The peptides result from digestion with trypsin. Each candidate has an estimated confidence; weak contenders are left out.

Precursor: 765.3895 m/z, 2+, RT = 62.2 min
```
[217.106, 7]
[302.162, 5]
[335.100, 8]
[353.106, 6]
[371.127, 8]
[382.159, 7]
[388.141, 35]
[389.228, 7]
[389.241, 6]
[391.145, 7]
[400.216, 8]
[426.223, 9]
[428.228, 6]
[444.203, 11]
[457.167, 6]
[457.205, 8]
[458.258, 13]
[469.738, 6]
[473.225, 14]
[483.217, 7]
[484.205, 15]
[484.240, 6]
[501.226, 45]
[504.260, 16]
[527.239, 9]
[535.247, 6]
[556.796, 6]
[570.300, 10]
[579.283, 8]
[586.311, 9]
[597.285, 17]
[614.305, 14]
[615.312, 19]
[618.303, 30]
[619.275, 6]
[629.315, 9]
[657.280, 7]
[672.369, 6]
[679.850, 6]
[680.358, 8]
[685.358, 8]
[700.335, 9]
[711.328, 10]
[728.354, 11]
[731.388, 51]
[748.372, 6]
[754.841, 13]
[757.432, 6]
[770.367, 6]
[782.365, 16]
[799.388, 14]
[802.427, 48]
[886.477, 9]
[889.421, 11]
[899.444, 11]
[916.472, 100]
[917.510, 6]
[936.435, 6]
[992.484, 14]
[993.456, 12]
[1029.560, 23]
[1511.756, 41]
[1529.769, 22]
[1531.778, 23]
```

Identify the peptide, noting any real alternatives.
{"GNTDLLNAINDEIK": "99%"}

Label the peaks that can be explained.
389.241	y3
504.260	y4
618.303	y5
731.388	y6
802.427	y7
916.472	y8
1029.560	y9
679.850	y12(2+)
388.141	b4
501.226	b5
614.305	b6
728.354	b7
799.388	b8
899.444	y8-NH3
483.217	b5-H2O
484.205	b5-NH3
597.285	b6-NH3
711.328	b7-NH3
782.365	b8-NH3
586.311	a6
1529.769	p
444.203	internal NTDL

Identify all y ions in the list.
y3, y4, y5, y6, y7, y8, y9 and y12.